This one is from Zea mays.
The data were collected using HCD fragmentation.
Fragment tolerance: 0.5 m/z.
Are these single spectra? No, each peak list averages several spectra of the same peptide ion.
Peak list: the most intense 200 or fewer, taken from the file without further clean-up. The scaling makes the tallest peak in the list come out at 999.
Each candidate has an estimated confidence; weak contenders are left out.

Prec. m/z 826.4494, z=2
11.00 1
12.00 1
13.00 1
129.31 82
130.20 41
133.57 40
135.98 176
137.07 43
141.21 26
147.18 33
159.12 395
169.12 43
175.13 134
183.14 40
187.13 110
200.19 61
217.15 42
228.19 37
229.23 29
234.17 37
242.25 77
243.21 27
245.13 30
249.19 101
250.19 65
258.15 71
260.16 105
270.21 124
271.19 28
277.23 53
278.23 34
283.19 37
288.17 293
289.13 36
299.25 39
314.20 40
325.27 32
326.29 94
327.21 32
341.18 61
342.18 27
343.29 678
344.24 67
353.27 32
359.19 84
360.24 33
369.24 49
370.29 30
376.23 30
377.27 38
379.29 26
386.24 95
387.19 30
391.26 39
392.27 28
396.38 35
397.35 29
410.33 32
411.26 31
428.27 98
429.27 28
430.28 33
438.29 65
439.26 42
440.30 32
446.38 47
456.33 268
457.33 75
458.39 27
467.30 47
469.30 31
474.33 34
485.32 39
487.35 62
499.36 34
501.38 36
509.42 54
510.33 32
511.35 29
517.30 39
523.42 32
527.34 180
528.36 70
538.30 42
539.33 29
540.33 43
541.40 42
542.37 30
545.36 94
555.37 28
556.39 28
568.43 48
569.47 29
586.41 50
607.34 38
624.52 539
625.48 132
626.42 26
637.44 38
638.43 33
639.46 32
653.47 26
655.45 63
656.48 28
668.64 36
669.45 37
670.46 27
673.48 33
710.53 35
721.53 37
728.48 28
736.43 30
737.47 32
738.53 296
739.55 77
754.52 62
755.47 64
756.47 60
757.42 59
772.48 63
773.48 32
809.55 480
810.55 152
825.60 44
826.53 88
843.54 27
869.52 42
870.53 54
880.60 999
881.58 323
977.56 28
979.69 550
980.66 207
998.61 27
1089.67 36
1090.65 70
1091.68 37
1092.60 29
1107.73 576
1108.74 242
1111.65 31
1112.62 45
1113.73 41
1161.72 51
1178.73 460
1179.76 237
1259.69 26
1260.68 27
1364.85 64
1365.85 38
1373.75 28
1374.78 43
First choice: SVTWAQVAANPALPAR (99%)
Modifications: none
Chemical formula: C74H118N22O21
Calculated mass: 1650.8842 Da
Intensity explained: 65%
Bond coverage: 11 of 15
Residues the ladder does not order: S1-V2, P11-L13, P14-A15
Peaks accounted for: 159.12 [imm. W], 169.12 [b(2)-H2O], 175.13 [y(1)], 187.13 [b(2)], 228.19 [y(2)-H2O], 260.16 [a(3)], 270.21 [b(3)-H2O], 288.17 [b(3)], 325.27 [y(3)-H2O], 326.29 [y(3)-NH3], 343.29 [y(3)], 446.38 [a(4)], 456.33 [y(4) or b(4)-H2O], 474.33 [b(4)], 509.42 [y(5)-H2O], 527.34 [b(5)-H2O or y(5)], 545.36 [b(5)], 624.52 [y(6)], 625.48 [y(6) iso1], 655.45 [b(6)-H2O], 673.48 [b(6)], 738.53 [y(7)], 739.55 [y(7) iso1], 754.52 [b(7)-H2O], 755.47 [b(7)-NH3], 772.48 [b(7)], 773.48 [b(7) iso1], 809.55 [y(8)], 810.55 [y(8) iso1], 843.54 [b(8)], 880.60 [y(9)], 881.58 [y(9) iso1], 979.69 [y(10)], 980.66 [y(10) iso1], 1090.65 [y(11)-NH3], 1091.68 [y(11)-NH3 iso1], 1107.73 [y(11)], 1108.74 [y(11) iso1], 1161.72 [y(12)-NH3], 1178.73 [y(12)], 1179.76 [y(12) iso1], 1364.85 [y(13)], 1365.85 [y(13) iso1]